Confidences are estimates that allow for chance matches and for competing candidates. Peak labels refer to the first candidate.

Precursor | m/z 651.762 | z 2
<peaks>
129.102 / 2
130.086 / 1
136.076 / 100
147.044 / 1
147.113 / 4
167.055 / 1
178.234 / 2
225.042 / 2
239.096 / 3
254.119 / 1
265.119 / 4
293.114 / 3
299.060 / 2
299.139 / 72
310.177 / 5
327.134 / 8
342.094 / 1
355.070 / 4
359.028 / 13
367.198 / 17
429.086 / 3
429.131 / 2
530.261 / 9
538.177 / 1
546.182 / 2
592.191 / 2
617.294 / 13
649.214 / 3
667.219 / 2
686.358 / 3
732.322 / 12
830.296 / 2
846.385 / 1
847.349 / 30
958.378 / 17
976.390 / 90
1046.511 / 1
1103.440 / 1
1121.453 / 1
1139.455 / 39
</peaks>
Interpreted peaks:
ion	m/z
y1	147.113
y2	310.177
y3	367.198
y4	530.261
y5	617.294
y6	732.322
y7	847.349
y8	976.390
y9	1139.455
b2	327.134
y1-H2O	129.102
y1-NH3	130.086
y8-H2O	958.378
y9-H2O	1121.453
a2	299.139
internal YE-CO	265.119
internal YE	293.114
Y immonium	136.076
Best hit: YYEDDSYGYK
Match confidence: confident
Modified residues: none
Monoisotopic mass: 1301.5088 Da
Intensity explained: 89%
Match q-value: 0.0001
From protein: KH domain-containing, RNA-binding, signal transduction-associated protein 2-like (LOC113494380, A0A7E5VJN4)
Position in protein: 310-319
Neutral mass: 1301.509 Da
Order not shown by the fragments: none

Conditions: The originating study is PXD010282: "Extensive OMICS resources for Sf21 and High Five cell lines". Species listed for the study: Spodoptera frugiperda and Trichoplusia ni. Experimental condition: strain: High Five; material: cells; extract: tryptic peptides, high pH reversed-phase prefractionated; method: MaxQuant Andromeda peak list, HCD FTMS. Proteins were subjected to digestion with trypsin. The peak lists were processed by MaxQuant, which moves fragments of known charge to their 1+ m/z.